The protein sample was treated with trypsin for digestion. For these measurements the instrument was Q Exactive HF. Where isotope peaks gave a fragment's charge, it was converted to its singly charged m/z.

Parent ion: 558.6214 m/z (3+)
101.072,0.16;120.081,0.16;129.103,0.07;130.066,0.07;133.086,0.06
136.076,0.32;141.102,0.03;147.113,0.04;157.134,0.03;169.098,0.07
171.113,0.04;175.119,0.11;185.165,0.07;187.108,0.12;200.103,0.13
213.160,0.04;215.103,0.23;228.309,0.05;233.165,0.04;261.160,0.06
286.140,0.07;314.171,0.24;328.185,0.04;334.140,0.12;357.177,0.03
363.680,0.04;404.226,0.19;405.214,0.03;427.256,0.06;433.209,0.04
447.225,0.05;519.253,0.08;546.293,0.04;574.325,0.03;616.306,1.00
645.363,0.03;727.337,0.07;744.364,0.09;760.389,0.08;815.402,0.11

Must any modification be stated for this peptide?
No modification to report.

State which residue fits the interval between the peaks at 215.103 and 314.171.
A residue mass of 99.068, that of valine (V), matches the observed gap of 99.068.

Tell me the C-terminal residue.
The residue is arginine (R).

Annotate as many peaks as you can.
mz,ion
175.119,y1+ +R
404.226,y3+ +QT
519.253,y4+ +D
616.306,y5+ +P
744.364,y6+ +Q
815.402,y7+ +A
215.103,b2+ +VD
314.171,b3+ +V
427.256,b4+ +I
574.325,b5+ +F
645.363,b6+ +A
760.389,b7+ +D
727.337,y6-NH3+
363.680,y6-H2O++
187.108,a2+
171.113,int. VA
185.165,int. VI-CO
200.103,int. AQ
213.160,int. VI
233.165,int. IF-CO
261.160,int. IF
286.140,int. ADV
328.185,int. DVI
334.140,int. FAD
357.177,int. ADVA
433.209,int. FADV
447.225,int. IFAD
101.072,immonium Q
120.081,immonium F

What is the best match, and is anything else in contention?
VDVIFADVAQPDQTR
How sure: very high
Alternative assignments: nothing close

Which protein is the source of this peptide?
rRNA 2'-O-methyltransferase fibrillarin (Fbl, P35550), residues 236 to 250.